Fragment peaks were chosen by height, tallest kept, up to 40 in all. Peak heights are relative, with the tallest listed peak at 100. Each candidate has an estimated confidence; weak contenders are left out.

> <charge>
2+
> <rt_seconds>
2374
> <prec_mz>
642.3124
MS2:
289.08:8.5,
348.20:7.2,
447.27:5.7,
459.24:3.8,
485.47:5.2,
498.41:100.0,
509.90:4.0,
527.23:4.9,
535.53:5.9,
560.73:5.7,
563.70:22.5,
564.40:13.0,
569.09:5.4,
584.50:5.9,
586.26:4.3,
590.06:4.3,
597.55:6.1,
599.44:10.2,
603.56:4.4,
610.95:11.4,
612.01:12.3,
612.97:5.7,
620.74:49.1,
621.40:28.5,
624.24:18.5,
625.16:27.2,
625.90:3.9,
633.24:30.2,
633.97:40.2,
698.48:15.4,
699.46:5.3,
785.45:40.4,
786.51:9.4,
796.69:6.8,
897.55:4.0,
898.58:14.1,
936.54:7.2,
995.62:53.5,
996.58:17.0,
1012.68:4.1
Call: (carb)-NMPISGGHVGGSK
Confidence: 85%
Close rivals: none found
Formula: C52H86N18O18S
Calculated monoisotopic mass: 1282.6088 Da
Precursor error: +1.1 ppm
Intensity explained: 51%
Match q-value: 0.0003
Species: Bacillus subtilis
Measured neutral mass: 1282.610 Da
Peak assignments:
  289.08 b2
  348.20 y4
  447.27 y5
  498.41 y11 2+
  584.50 y6
  586.26 b5
  633.24 prec-H2O 2+
  698.48 y8
  699.46 y8 iso1
  785.45 y9
  786.51 y9 iso1
  898.58 y10
  936.54 b9
  995.62 y11
  996.58 y11 iso1

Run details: The origin of the sample is Bacillus subtilis subsp. subtilis str. 168. Sample details: strain: 168 trp+; material: cells; extract: Lys-C digest; method: LTQ Orbitrap Elite, CID. Which fragmentation method? CID. Expect fragment mass errors of up to 0.5 m/z.